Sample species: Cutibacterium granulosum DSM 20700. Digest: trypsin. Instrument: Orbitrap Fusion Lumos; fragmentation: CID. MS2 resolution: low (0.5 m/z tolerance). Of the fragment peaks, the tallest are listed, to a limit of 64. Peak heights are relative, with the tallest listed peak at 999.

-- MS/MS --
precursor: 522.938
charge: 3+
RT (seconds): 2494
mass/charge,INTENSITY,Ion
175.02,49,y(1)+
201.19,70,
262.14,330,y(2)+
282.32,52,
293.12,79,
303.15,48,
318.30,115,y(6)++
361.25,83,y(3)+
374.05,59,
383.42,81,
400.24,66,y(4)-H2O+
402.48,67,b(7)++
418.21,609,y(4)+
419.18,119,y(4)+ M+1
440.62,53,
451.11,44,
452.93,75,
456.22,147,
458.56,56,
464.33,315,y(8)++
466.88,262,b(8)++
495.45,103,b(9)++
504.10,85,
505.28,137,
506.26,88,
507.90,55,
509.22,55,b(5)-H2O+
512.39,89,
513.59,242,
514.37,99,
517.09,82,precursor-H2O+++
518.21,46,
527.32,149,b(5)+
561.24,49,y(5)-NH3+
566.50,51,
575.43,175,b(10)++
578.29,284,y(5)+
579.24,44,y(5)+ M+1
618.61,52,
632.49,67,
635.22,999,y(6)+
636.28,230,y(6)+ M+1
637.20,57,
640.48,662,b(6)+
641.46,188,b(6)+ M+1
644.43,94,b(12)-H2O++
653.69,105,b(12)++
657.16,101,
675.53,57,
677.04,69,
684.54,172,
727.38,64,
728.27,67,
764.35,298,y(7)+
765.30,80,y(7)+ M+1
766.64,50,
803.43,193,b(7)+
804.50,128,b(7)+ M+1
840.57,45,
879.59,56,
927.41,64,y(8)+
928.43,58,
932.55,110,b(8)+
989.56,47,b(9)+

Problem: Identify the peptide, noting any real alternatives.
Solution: KLGDILYEGC[+57.0215]GVSR
Confidence: 0.99

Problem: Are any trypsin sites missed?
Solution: Number missed: 1, directly after K1.

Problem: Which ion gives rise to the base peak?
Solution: What appears at m/z 635.22 is y(6)+, namely the last 6 residues (GCGVSR), charge 1+.

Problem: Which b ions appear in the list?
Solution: b5, b6, b7, b8, b9, b10 and b12.